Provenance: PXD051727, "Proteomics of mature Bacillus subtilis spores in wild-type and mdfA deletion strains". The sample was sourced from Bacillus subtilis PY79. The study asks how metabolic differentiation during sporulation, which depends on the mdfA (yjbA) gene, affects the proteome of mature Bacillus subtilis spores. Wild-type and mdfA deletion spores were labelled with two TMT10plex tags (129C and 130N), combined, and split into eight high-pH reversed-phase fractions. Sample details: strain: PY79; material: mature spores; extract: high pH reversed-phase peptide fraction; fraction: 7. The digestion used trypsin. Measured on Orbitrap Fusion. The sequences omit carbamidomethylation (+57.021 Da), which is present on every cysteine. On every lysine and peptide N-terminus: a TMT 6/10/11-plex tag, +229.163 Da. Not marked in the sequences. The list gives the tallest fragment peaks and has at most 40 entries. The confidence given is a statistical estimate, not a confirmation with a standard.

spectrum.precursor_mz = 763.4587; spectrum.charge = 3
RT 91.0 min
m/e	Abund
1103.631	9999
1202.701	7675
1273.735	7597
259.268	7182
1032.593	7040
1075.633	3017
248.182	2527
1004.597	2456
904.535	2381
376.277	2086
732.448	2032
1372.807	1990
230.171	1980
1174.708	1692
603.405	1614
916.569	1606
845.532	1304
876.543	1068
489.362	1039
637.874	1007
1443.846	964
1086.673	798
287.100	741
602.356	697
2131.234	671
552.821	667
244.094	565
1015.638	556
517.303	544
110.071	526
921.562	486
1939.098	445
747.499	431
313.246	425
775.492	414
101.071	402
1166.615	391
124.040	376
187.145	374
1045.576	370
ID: KGMEQAVAVAIENLK
Conf.: 99%
Runners-up: n/a
Modifications: only the fixed ones; Calculated monoisotopic mass: 2287.3542 Da; Mass error: +0.0 ppm; Neutral mass: 2287.354 Da
Matched peaks: 101.071 [imm(Q)], 230.171 [whole tag], 244.094 [internal-EN], 376.277 [y1], 489.362 [y2], 603.405 [y3], 732.448 [y4], 747.499 [a3], 775.492 [b3], 845.532 [y5], 876.543 [a4], 904.535 [b4], 916.569 [y6], 1004.597 [a5], 1015.638 [y7], 1032.593 [b5], 1075.633 [a6], 1086.673 [y8], 1103.631 [b6], 1174.708 [a7], 1202.701 [b7], 1273.735 [b8], 1372.807 [b9], 1443.846 [b10]